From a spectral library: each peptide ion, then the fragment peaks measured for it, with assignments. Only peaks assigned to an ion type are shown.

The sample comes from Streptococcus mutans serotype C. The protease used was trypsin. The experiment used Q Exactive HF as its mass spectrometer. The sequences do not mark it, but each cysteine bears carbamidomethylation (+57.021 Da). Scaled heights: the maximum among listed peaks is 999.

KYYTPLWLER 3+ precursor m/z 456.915
- 102.055 (33) [immonium E]
- 112.087 (33) [immonium R-NH3]
- 136.076 (90) [immonium Y]
- 158.092 (41) [y1-NH3]
- 159.091 (605) [immonium W]
- 175.119 (387) [y1]
- 183.149 (73) [int(PL-CO)]
- 211.144 (40) [int(PL)]
- 215.139 (47) [int(LE-CO)]
- 243.135 (38) [int(LE)]
- 264.170 (19) [a2]
- 272.174 (83) [int(LW-CO)]
- 287.134 (74) [y2-NH3]
- 293.652 (118) [y4-NH3(2+)]
- 300.171 (37) [int(LW)]
- 304.160 (202) [y2]
- 400.219 (48) [y3-NH3]
- 417.244 (529) [y3]
- 428.181 (32) [int(YYT)]
- 437.218 (34) [b3-H2O]
- 455.227 (50) [b3]
- 528.280 (51) [a4]
- 538.265 (375) [b4-H2O]
- 556.275 (459) [b4]
- 586.300 (42) [y4-NH3]
- 603.323 (999) [y4]
- 635.319 (58) [b5-H2O]
- 653.329 (58) [b5]
- 716.407 (119) [y5]
- 738.420 (19) [a6]
- 748.401 (46) [b6-H2O]
- 766.413 (71) [b6]
- 813.459 (31) [y6]
Confidence in the match: firm

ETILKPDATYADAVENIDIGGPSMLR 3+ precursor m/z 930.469
- 213.086 (84) [b2-H2O]
- 228.134 (91) [int(NI)]
- 231.096 (81) [b2]
- 242.186 (68) [int(LK)]
- 244.091 (76) [int(EN)]
- 326.169 (246) [b3-H2O]
- 344.179 (123) [b3]
- 603.326 (93) [y5]
- 651.317 (244) [y12(2+)]
- 659.823 (83) [b12(2+)]
- 660.344 (460) [y6]
- 717.371 (999) [y7]
- 830.454 (561) [y8]
- 945.481 (914) [y9]
- 951.502 (87) [b9-H2O]
- 969.519 (94) [b9]
- 1058.547 (235) [y10]
- 1172.596 (349) [y11]
- 1284.626 (87) [y12-NH3]
- 1301.632 (352) [y12]
- 1389.672 (85) [b13]
Confidence in the match: firm